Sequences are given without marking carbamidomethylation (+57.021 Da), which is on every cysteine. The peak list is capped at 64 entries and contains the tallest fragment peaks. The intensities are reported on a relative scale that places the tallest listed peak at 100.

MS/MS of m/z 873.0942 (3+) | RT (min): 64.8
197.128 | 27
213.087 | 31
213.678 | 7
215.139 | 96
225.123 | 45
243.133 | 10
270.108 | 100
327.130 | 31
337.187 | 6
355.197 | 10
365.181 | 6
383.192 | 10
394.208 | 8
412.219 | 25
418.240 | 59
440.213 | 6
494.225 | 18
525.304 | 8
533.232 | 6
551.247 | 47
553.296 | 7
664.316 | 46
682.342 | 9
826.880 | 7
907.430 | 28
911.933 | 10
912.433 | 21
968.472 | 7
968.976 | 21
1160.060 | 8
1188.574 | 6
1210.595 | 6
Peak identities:
270.108,int GPD
215.139,a2
418.240,y4
551.247,b6-H2O
664.316,y6
225.123,b2-H2O
327.130,int GPDG
213.087,int PD
907.430,y8
968.976,b19-NH3²⁺
494.225,b5-H2O
383.192,int LGPD
243.133,b2
911.933,y17²⁺
682.342,b7
968.472,y18²⁺
826.880,y15²⁺
Plausible peptides: {"ELGPDGLIAVCLSGRGDKDMDTAAR": "90%"}
Modifications: only the fixed ones
Monoisotopic mass: 2616.2636 Da
Share of listed intensity explained: 78%
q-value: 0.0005
Order not fixed by the main ion series: E1-L2, G3-L7, A9-V10, C11-D17, K18-D19, M20-D21, T22-R25

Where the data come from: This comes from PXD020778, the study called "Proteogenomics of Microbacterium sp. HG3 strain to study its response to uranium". The sample originates from Microbacterium sp. The peptides result from digestion with trypsin. Instrument: Q Exactive HF.